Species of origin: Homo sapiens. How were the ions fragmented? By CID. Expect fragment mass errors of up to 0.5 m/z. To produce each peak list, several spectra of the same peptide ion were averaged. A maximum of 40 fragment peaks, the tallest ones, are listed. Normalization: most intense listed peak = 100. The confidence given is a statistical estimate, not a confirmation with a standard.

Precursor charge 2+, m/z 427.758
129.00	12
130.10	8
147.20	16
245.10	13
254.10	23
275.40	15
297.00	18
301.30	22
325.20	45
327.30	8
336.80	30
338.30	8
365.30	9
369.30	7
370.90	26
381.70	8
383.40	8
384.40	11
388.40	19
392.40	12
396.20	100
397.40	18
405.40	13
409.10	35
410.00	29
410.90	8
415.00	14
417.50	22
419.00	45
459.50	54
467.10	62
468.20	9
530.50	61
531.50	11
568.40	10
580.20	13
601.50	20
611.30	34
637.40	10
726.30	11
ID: E[Glu->pyro-Glu]AAAAALKK
Confidence: 0.99
Modifications: cyclisation to pyroglutamate on E1
Molecular formula: C38H67N11O11
Explained intensity: 63%
Bonds covered: 7 of 8
Protein match: NAD(P)H dehydrogenase [quinone] 1 (NQO1, P15559)
Protein's organism: Homo sapiens
Peak assignments: 147.20 = y1+, 254.10 = b3+, 275.40 = y2+, 301.30 = y6++, 325.20 = b4+, 336.80 = y7++, 388.40 = y3+, 396.20 = b5+, 397.40 = b5+ M+1, 419.00 = prec-H2O++, 459.50 = y4+, 467.10 = b6+, 468.20 = b6+ M+1, 530.50 = y5+, 531.50 = y5+ M+1, 580.20 = b7+, 601.50 = y6+